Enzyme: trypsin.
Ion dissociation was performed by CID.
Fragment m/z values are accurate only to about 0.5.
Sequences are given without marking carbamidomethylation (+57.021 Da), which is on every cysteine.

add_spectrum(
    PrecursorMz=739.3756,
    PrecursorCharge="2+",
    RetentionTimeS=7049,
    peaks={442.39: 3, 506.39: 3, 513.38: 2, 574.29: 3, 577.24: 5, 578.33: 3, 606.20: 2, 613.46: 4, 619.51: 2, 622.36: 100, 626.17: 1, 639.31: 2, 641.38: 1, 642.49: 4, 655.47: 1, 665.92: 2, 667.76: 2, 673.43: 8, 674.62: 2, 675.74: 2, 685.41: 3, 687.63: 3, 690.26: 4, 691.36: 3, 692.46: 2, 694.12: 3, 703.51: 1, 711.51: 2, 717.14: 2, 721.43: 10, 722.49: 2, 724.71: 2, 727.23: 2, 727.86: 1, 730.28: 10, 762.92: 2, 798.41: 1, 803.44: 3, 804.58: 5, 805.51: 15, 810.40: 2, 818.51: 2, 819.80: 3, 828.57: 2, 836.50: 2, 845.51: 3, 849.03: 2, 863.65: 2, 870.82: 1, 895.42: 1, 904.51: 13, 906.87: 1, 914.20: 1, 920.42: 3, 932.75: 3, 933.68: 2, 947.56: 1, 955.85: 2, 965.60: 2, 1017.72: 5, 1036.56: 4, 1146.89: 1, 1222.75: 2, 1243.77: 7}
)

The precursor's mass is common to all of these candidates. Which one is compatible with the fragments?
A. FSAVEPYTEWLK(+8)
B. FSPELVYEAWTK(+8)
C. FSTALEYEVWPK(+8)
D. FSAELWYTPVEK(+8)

B
Count the b and y ions that match: 4 for A, 16 for B, 3 for C and 3 for D.

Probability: 0.99
Fragment annotation: y(3) = 442.39 | y(4) = 513.38 | y(10)++ = 622.36 | y(5) = 642.49 | y(11)++ = 665.92 | b(6) = 673.43 | b(6) M+1 = 674.62 | p-H2O++ = 730.28 | y(6) = 805.51 | y(7) = 904.51 | b(8) = 965.60 | y(8) = 1017.72 | b(9) = 1036.56 | b(10) = 1222.75 | y(10) = 1243.77